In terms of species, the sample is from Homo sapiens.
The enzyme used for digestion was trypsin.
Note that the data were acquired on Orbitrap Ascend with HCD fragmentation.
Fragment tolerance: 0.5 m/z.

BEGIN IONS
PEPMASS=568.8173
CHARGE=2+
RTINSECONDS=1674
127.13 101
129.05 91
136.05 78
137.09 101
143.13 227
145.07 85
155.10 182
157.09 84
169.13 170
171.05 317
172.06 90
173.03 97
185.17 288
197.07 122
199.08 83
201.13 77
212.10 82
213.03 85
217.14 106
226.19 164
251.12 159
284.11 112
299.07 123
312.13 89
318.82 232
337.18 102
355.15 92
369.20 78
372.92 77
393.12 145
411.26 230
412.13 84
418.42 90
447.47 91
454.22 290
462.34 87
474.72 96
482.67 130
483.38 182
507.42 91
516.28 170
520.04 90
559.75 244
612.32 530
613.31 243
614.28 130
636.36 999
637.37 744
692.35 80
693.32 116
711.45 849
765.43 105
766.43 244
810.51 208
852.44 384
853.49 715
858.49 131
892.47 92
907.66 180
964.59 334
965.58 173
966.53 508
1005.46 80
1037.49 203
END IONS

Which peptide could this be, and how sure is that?
ATGPVVEQAVR(+10) (very strong, 99%)

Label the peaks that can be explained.
145.07 (a2), 155.10 (b2-H2O), 173.03 (b2), 185.17 (y1), 212.10 (b3-H2O), 284.11 (y2), 337.18 (y3-H2O), 355.15 (y3), 483.38 (y4), 507.42 (b6-H2O), 559.75 (precursor-H2O^2), 612.32 (y5), 613.31 (y5 iso1), 636.36 (b7-H2O), 711.45 (y6), 765.43 (b8-NH3), 810.51 (y7), 853.49 (b9), 907.66 (y8), 964.59 (y9), 965.58 (y9 iso1)

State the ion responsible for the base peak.
m/z 636.36 is identified as b7-H2O, representing the first 7 residues (ATGPVVE), charge 1+ after loss of water.

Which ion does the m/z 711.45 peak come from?
Peak m/z 711.45 -> y6: the last 6 residues (VEQAVR), charge 1+.

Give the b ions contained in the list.
b2 and b9.